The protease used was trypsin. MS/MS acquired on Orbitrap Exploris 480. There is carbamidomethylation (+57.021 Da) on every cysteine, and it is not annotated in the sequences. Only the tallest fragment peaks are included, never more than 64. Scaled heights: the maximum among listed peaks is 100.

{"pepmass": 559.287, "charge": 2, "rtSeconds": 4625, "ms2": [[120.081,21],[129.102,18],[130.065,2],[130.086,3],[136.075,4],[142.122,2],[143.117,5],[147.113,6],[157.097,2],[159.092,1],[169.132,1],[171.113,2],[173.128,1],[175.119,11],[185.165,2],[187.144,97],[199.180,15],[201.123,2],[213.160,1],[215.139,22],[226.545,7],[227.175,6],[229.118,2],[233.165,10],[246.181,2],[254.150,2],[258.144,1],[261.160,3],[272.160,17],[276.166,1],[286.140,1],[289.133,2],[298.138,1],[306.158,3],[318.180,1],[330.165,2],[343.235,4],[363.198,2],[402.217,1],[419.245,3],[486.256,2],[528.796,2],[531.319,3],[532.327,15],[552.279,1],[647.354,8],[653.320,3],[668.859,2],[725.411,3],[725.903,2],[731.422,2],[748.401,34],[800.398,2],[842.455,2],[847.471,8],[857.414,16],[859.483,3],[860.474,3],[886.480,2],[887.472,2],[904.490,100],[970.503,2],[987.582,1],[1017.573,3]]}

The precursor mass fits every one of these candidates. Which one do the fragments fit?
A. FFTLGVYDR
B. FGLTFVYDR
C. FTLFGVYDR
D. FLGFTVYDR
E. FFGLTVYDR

Option D, FLGFTVYDR. How many b and y ions does each candidate match? 3 for A, 5 for B, 3 for C, 8 for D and 4 for E.

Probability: 99%
Peak identities: [(120.081, "immonium F"), (857.414, "y7"), (175.119, "y1"), (233.165, "a2"), (647.354, "b6-H2O"), (136.075, "immonium Y"), (653.320, "y5"), (261.160, "b2"), (970.503, "y8"), (800.398, "y6"), (552.279, "y4"), (318.180, "b3")]
Looks chimeric with: TLGVTDLIMR, 2+, precursor 559.82. Ions: b2 215.139, b3 272.160, y2 306.158, y3 419.245, y4 532.327, y6 748.401, y7 847.471, y8 904.490, y9 1017.573